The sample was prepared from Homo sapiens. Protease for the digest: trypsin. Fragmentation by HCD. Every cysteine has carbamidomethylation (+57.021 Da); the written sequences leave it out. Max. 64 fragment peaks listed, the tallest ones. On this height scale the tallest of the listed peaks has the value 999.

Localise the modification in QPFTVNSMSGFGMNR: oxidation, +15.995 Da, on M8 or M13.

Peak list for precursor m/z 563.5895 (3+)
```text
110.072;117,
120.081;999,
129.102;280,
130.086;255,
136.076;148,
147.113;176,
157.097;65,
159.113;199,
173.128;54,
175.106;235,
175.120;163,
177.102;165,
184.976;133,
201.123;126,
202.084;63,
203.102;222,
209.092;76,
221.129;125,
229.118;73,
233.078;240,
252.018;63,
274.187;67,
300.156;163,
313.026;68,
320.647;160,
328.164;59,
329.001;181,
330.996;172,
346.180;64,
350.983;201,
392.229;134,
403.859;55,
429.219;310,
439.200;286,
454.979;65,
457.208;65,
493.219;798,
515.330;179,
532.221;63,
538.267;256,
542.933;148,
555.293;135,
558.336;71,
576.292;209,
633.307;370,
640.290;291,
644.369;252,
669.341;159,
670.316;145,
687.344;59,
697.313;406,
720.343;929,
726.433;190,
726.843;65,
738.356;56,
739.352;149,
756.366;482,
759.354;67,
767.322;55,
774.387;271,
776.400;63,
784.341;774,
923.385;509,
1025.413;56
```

A modification at M13 accounts for y4 at 493.219, y6 at 697.313 and y7 at 784.341, whereas one at M8 does not. Modification site M13, peptide QPFTVNSMSGFGM[+15.9949]NR.

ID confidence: confident
Annotation: immonium F = 120.081 | y7-CH4SO = 720.343 | y4 = 493.219 | y7 = 784.341 | b7-H2O = 756.366 | y6 = 697.313 | y6-CH4SO = 633.307 | y4-CH4SO = 429.219 | y5 = 640.290 | b7 = 774.387 | y5-CH4SO = 576.292 | y1 = 175.120 | y5++ = 320.647 | b6-H2O = 669.341 | b6-NH3 = 670.316 | b5-H2O = 555.293 | b2-NH3 = 209.092 | b4-NH3 = 457.208 | PFT internal = 346.180 | PFT-H2O internal = 328.164 | b6 = 687.344 | y7-NH3 = 767.322